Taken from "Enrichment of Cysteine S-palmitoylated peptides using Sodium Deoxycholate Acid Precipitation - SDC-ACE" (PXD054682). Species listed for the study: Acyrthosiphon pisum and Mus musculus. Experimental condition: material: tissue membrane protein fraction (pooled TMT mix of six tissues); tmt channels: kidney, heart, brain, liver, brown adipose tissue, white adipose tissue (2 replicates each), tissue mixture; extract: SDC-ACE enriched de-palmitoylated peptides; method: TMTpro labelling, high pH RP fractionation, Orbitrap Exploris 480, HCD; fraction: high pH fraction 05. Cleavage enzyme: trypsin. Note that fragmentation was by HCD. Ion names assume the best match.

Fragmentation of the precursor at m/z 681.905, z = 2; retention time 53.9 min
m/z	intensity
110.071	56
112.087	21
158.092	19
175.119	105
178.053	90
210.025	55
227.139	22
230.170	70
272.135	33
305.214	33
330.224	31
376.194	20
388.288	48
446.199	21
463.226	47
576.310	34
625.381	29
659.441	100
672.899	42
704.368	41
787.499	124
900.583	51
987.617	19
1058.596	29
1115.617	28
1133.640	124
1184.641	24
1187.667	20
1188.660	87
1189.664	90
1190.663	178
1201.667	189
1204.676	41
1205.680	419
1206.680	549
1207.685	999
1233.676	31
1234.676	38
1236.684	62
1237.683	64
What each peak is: 175.119: y1; 376.194: y3; 463.226: y4; 576.310: y5; 704.368: y6; 625.381: y8^2; 227.139: b2; 659.441: b3; 787.499: b4; 900.583: b5; 987.617: b6; 158.092: y1-NH3; 272.135: y2-NH3; 446.199: y4-NH3; 672.899: precursor-H2O^2; 112.087: imm. R-NH3; 305.214: cleaved tag
Sequence: [Acetyl]-ALK[TMTpro]QISSNR (99%)
Modifications: acetylation on the N-terminus and a TMTpro tag on K3; Elemental formula: C52[13C]7H104N16[15N]2O18; Explained intensity: 19%; Bond coverage: 7 of 8; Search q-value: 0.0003; From protein: S-formylglutathione hydrolase (Esd, Q9R0P3); Location: 2-10; Species: Mus musculus; Neutral mass: 1361.795 Da